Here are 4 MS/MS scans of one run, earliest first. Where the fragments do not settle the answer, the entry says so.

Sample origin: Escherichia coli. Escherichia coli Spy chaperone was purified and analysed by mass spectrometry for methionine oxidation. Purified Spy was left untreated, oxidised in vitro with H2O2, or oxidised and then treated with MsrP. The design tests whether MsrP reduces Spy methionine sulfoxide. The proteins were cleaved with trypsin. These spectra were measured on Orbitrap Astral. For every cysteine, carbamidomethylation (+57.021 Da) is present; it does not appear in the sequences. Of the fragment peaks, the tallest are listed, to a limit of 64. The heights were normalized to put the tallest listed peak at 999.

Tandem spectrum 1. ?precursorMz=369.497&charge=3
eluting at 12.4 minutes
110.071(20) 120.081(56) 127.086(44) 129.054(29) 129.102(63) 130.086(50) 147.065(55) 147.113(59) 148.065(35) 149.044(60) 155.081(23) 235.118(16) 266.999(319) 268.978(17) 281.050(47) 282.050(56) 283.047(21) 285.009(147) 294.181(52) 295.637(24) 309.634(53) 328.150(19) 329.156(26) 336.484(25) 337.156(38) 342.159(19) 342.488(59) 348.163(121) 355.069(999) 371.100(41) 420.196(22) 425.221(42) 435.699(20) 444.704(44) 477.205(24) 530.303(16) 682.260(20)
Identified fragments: Imm-H 110.071 | Imm-F 120.081 | a2 127.086 | y1-H2O 129.102 | y1-NH3 130.086 | y1 147.113 | b2 155.081 | y2 294.181 | precursor-CH4SO+++ 348.163 | b4 420.196 | y3 425.221 | b6 682.260
Candidate sequences:
#1 GPHQDM[Oxidation]MFK (0.85)

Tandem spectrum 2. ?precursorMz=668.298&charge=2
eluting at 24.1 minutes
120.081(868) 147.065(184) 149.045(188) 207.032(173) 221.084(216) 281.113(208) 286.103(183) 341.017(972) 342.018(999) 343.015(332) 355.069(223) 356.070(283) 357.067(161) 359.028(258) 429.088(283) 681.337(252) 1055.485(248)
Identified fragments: Imm-F 120.081 | y2 281.113 | b6 681.337 | b10 1055.485
Candidate sequences:
#1 AMHDIIASDTFD (0.60)

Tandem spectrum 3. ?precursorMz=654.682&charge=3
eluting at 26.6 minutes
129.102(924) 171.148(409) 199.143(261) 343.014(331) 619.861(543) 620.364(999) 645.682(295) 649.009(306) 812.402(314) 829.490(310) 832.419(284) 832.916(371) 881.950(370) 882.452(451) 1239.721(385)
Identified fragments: no assignments
Candidate sequences: unknown

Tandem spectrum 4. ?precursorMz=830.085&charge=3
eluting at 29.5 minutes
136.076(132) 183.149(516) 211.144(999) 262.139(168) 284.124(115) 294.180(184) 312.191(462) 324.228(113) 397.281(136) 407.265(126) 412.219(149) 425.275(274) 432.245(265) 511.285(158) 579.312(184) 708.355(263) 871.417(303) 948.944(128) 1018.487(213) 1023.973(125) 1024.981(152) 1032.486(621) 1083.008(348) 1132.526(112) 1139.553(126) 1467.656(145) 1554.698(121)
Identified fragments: Imm-Y 136.076 | a2 183.149 | b2 211.144 | y2 262.139 | int(PAD) 284.124 | int(PLT-H2O) 294.180 | int(PLT) 312.191 | b3 324.228 | a4 397.281 | b4-H2O 407.265 | int(PADK) 412.219 | b4 425.275 | y4 432.245 | int(PADKV) 511.285 | y5 579.312 | y6 708.355 | y7 871.417 | y8 1018.487 | y18-NH3++ 1023.973 | y18++ 1032.486 | y19++ 1083.008 | y9 1132.526 | y20++ 1139.553
Candidate sequences:
#1 LPLTPADKVSGYNNFYEFGLDK (0.90)